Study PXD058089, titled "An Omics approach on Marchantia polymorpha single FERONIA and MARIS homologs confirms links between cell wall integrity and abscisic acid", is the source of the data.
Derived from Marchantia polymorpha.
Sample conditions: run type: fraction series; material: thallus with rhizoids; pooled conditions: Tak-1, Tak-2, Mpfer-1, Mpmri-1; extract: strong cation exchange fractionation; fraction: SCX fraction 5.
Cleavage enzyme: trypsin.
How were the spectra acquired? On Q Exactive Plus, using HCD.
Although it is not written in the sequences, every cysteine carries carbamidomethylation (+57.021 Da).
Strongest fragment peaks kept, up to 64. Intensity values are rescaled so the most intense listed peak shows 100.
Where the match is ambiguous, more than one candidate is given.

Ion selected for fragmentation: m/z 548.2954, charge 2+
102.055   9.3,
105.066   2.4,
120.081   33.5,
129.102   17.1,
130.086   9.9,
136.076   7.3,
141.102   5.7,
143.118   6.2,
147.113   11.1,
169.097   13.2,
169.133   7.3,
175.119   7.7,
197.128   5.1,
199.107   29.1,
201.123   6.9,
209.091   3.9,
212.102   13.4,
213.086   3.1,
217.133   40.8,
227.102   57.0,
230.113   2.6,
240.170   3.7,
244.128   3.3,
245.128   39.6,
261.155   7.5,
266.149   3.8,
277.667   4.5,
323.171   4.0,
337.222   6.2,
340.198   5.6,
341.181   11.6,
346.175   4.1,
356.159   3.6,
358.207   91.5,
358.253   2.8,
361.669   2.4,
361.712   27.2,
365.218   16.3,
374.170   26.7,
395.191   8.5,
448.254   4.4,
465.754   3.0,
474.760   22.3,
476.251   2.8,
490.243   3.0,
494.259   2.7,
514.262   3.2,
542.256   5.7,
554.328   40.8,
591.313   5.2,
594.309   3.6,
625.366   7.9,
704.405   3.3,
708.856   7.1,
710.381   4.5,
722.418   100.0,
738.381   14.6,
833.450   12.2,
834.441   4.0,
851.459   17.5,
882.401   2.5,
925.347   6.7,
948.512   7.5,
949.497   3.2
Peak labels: immonium E (102.055); immonium F (120.081); y1-18 (129.102); y1-17 (130.086); internal PA-28 (141.102); y1 (147.113); internal PA (169.097); internal PV-28 (169.133); internal PV (197.128); internal PE-28 (199.107); internal PE-18 (209.091); internal PN (212.102); a2 (217.133); internal PE (227.102); y2-17 (244.128); b2 (245.128); y2 (261.155); internal PAP (266.149); y5^2 (277.667); y3-18 (340.198); y3-17 (341.181); a3 (346.175); b3-18 (356.159); y3 (358.207); y7^2 (361.712); internal PAPV (365.218); b3 (374.170); internal PEPA (395.191); y9-18^2 (465.754); y9^2 (474.760); a5 (514.262); b5 (542.256); y5 (554.328); internal PEPAPV (591.313); y6 (625.366); a7 (710.381); y7 (722.418); b7 (738.381); y8-18 (833.450); y8-17 (834.441); y8 (851.459); y9 (948.512)
Ranking:
- FPEPAPVPNK (firm)
Calculated mass: 1094.5760 Da
Share of listed intensity explained: 89%
Bond coverage: 8 of 9
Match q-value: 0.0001
Protein: SH3 domain-containing protein (AXG93_909s1190, A0A176VEG8)